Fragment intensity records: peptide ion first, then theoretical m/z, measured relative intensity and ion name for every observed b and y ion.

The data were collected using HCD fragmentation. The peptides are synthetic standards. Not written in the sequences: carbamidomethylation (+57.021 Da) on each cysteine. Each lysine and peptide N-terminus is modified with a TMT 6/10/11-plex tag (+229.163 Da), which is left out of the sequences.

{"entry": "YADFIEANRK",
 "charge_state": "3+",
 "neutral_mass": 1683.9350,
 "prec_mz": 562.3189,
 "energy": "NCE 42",
 "m_z": [266.692,323.714,359.232,376.276,393.234,423.753,464.271,480.295,532.377,553.830,579.298,611.343,646.420,646.862,655.341,717.457,726.366,839.450,846.500,959.584,968.493,1039.530,1106.652,1153.573,1221.679,1292.716],
 "rel_int": [3,2,39,40,20,4,13,3,1,38,100,5,1,10,2,4,45,12,4,3,8,2,2,2,2,3],
 "ion": ["y2++","y3++","y4++","y1","b1","y5++","b2","y6++","y2","y7++","b3","y8++","y3","y9++","b9++","y4","b4","b5","y5","y6","b6","b7","y7","b8","y8","y9"]}

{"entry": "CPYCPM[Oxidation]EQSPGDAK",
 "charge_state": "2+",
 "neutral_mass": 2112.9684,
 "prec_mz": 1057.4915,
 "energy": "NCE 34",
 "m_z": [376.276,390.201,447.313,487.254,562.340,619.361,650.317,652.821,716.414,732.837,803.446,810.348,862.895,931.505,1060.547,1183.478,1304.635,1398.569],
 "rel_int": [22,90,100,2,5,5,22,5,63,5,32,49,12,10,7,2,10,2],
 "ion": ["y1","b1","y2","b2","y3","y4","b3","y10++","y5","y11++","y6","b4","y13++","y7","y8","b7","y10","b9"]}

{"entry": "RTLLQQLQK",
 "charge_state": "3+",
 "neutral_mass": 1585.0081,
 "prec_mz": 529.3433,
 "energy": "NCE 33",
 "m_z": [357.247,376.276,421.276,485.306,487.319,504.334,541.848,605.877,617.418,713.487,745.477,969.604],
 "rel_int": [21,72,39,89,23,100,36,24,51,18,26,12],
 "ion": ["b4++","y1","b5++","b6++","b2","y2","b7++","b8++","y3","b4","y4","b6"]}

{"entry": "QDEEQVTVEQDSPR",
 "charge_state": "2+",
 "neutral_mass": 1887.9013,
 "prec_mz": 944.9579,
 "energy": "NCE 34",
 "m_z": [175.119,272.172,358.229,359.204,473.256,602.298,731.341,830.400,859.399,931.448,958.468,1030.516,1059.516,1158.584,1287.618,1415.685,1416.660,1530.712,1531.687,1617.744],
 "rel_int": [14,12,26,100,45,33,24,5,21,17,20,6,11,15,13,1,10,10,10,1],
 "ion": ["y1","y2","b1","y3","b2","b3","b4","y7","b5","y8","b6","y9","b7","b8","y11","b10","y12","b11","y13","b12"]}

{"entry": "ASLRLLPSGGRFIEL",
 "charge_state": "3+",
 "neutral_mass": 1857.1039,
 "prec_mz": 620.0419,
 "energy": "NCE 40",
 "m_z": [132.102,261.145,301.207,329.216,385.758,388.239,442.300,488.267,501.323,534.342,562.853,591.364,679.401,735.943,770.509,779.459,791.441,878.473,975.526,1088.610,1201.694],
 "rel_int": [13,4,24,93,16,31,29,7,36,11,27,20,4,4,4,7,16,29,100,20,11],
 "ion": ["y1","y2","b1","b4++","b5++","b2","b6++","y9++","b3","b8++","b9++","b10++","y12++","y13++","b5","y14++","y7","y8","y9","y10","y11"]}